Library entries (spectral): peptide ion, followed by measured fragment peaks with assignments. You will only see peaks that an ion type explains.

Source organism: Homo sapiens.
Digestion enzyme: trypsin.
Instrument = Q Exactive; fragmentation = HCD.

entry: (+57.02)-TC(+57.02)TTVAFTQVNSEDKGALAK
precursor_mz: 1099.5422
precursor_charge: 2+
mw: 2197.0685
mass: [120.0815, 129.1025, 131.0817, 218.1505, 291.1130, 301.1508, 319.1072, 420.1549, 459.2921, 503.1919, 521.2051, 587.3892, 602.2573, 620.2697, 673.2986, 1131.5985, 1507.7889, 1578.7919]
int: [5.6, 7.4, 34.1, 7.4, 22.8, 4.8, 63.7, 13.0, 10.5, 100.0, 5.9, 11.3, 44.8, 11.4, 7.7, 7.2, 7.5, 8.5]
label: ["immonium F", "y1-18", "a1", "y2", "a2", "int. VNS", "b2", "b3", "y5", "b4-18", "b4", "y6", "b5-18", "b5", "b6-18", "y11", "y14", "y15"]
ID confidence: fairly confident, 85%

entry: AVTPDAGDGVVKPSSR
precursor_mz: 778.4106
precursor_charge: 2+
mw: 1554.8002
mass: [143.1179, 167.0818, 171.1129, 175.1198, 185.0920, 199.1432, 213.0870, 272.1602, 284.1242, 296.1242, 314.1358, 415.2475, 429.2087, 446.2357, 456.1717, 527.7872, 536.7903, 574.3320, 594.2992, 642.8312, 673.3998, 693.3544, 829.4884, 944.5100, 1001.5393, 1072.5679, 1284.6445]
int: [49.7, 3.0, 50.0, 15.6, 8.7, 3.2, 33.4, 12.3, 16.9, 4.8, 10.8, 16.1, 4.3, 100.0, 25.3, 3.0, 30.2, 42.6, 10.1, 45.3, 40.3, 17.4, 43.1, 3.6, 11.5, 15.0, 14.2]
label: ["a2", "int. PS-18", "b2", "y1", "int. PS", "int. VV", "int. PD", "b3", "int. PDA", "int. TPD-18", "int. TPD", "y8(2+)", "y4-17", "y4", "int. PDAGD", "y11-18(2+)", "y11(2+)", "y5", "y12(2+)", "y13(2+)", "y6", "y14(2+)", "y8", "y9", "y10", "y11", "y13"]
ID confidence: confident, 99%

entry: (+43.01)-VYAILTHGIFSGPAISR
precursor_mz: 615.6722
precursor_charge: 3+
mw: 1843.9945
mass: [110.0714, 115.0868, 120.0810, 136.0757, 143.0814, 169.0977, 175.1189, 195.0875, 207.1128, 235.1075, 239.1140, 262.1505, 272.1662, 306.1442, 375.2353, 377.1818, 409.2177, 446.2718, 490.2651, 543.3243, 571.3053, 600.3452, 669.3651, 687.3765, 834.4507, 1004.5529]
int: [12.5, 39.8, 33.6, 100.0, 21.9, 3.7, 11.2, 4.1, 5.3, 4.7, 11.1, 4.1, 14.2, 33.8, 6.1, 27.4, 5.1, 15.4, 4.2, 19.4, 4.4, 17.6, 3.7, 19.3, 18.4, 15.6]
label: ["immonium H", "a1", "immonium F", "immonium Y", "b1", "int. PA", "y1", "int. HG", "int. YA-28", "int. YA", "int. TH", "y2", "y5(2+)", "b2", "y3", "b3", "y8-17(2+)", "y4", "b4", "y5", "y11(2+)", "y6", "y7-18", "y7", "y8", "y10"]
ID confidence: fairly confident, 90%